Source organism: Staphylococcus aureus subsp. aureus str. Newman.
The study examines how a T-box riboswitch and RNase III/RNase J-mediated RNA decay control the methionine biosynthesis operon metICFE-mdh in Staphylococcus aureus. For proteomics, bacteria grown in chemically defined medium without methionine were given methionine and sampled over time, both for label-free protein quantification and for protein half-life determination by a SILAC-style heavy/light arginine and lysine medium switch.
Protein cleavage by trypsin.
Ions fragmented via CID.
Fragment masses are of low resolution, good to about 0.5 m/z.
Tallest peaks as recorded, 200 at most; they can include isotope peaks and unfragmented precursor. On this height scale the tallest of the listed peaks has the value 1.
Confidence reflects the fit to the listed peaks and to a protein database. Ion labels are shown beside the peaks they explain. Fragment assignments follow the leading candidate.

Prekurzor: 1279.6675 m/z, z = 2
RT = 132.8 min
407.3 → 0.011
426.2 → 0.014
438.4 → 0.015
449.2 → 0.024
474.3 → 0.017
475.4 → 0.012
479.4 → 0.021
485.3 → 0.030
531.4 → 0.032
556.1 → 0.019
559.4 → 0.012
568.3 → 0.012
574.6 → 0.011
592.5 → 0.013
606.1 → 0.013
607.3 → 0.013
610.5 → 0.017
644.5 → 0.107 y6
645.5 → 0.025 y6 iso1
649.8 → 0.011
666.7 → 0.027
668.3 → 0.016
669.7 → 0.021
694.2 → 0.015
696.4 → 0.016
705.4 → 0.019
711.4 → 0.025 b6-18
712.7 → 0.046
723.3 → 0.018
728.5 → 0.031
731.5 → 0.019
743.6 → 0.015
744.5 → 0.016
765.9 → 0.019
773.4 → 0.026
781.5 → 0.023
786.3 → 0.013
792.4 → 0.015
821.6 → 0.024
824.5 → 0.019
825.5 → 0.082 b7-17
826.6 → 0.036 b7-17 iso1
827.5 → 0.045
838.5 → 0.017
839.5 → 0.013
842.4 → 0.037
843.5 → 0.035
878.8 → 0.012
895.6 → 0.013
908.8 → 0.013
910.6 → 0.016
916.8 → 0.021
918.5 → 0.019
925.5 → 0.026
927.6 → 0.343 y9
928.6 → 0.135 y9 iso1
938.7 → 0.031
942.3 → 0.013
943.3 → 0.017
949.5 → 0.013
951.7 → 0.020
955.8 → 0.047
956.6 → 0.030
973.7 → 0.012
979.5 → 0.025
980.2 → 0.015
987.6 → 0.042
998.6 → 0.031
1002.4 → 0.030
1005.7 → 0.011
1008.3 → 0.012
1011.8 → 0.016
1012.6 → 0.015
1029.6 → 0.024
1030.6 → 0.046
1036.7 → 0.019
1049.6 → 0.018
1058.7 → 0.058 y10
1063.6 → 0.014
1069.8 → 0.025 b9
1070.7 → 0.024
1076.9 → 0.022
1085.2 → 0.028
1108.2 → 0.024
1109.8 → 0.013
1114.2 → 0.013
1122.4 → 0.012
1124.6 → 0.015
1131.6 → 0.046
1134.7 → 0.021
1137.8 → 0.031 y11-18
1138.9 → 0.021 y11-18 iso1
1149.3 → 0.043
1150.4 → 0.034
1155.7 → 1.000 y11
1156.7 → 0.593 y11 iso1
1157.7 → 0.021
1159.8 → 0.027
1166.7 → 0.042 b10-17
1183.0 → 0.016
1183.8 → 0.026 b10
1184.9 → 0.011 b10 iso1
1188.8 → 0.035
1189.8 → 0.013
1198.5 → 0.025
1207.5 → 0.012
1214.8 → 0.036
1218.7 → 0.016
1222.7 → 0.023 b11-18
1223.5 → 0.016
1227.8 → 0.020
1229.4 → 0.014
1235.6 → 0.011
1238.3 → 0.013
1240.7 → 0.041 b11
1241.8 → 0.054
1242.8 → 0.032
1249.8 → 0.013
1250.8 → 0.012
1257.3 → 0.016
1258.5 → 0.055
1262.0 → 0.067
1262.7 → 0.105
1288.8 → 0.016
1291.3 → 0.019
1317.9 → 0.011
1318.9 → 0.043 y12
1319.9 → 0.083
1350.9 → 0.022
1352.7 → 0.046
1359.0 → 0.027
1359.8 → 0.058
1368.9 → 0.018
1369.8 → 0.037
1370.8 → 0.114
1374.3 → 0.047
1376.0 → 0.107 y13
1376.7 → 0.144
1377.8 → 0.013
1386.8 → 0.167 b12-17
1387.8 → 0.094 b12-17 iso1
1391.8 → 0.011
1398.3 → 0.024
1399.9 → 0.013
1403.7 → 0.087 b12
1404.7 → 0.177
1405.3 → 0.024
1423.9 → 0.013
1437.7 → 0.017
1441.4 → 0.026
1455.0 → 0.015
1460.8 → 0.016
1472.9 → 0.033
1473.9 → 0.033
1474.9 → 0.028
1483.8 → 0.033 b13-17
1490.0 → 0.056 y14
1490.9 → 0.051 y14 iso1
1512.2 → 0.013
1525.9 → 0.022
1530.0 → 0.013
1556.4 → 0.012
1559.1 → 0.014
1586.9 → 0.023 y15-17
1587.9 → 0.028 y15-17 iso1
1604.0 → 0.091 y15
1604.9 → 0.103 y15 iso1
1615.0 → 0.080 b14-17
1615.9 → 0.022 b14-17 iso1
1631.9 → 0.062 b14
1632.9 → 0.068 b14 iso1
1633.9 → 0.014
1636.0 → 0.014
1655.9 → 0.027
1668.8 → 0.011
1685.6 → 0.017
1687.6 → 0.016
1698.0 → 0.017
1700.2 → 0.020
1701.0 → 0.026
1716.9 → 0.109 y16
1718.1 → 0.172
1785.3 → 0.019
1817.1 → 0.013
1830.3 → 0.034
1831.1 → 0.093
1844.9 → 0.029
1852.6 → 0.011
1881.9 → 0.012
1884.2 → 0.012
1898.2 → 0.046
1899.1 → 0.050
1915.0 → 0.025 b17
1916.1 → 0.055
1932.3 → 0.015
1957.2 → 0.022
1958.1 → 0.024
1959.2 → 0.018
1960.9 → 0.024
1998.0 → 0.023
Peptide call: MLNEIQILNNGYPMPSVGLGVYK[Label:13C(6)15N(2)] [confident]
Modified residues: a heavy SILAC label on K23
Elemental formula: C109[13C]6H184N26[15N]2O33S2
Calculated monoisotopic mass: 2557.3164 Da
Precursor error: +1.6 ppm
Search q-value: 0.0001
Protein match: Aldo/keto reductase family protein (NWMN_0672, A0A0H3K7I4)
Residues: 1-23
Organism: Staphylococcus aureus
Observed mass: 2557.320 Da